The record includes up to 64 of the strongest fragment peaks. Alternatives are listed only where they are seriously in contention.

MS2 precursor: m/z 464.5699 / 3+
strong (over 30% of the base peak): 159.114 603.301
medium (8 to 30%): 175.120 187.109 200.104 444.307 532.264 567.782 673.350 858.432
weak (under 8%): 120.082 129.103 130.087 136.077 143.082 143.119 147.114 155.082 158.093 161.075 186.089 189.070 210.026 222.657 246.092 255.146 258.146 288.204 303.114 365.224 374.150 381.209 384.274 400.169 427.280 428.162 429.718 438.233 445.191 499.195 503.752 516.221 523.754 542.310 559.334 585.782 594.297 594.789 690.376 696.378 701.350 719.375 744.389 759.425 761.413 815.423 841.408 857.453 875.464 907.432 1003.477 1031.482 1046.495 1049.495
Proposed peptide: SVAAGMNAMDLRR (very strong, 99%)
Bonds covered: 10 of 12 | Order not shown by the fragments: S1-V2, L11-R12
Peak annotations: a2 at 159.114, y11 2+ at 603.301, b2 at 187.109, y1 at 175.120, y9 2+ at 532.264, y10 2+ at 567.782, y3 at 444.307, internal AAG at 200.104, y7-NH3 at 858.432, y5-NH3 at 673.350, internal AA at 143.082, y6-NH3 at 744.389, b3 at 258.146, y4-NH3 at 542.310, y3-NH3 at 427.280, y3 2+ at 222.657, y7 2+ at 438.233, y9-NH3 at 1046.495, y8 2+ at 503.752, y11-NH3 2+ at 594.789, internal GMN at 303.114, internal AGMN at 374.150, internal GM-CO at 161.075, y1-NH3 at 158.093, y6 2+ at 381.209, internal NA at 186.089, y11-H2O 2+ at 594.297, internal GM at 189.070, internal MN at 246.092, y5 at 690.376, y7 at 875.464, y4 at 559.334, y7-NH3 2+ at 429.718, y6 at 761.413, y9-NH3 2+ at 523.754, y7-H2O at 857.453

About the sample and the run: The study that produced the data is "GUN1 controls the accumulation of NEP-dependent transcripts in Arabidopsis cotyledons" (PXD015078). Sample from Arabidopsis thaliana. Experimental condition: strain: Col-0; genotype: wild type; material: seedlings (cotyledons); treatment: lincomycin; time: 6 days after sowing; extract: soluble protein fraction. The proteins had been digested by trypsin. Measured on Q Exactive.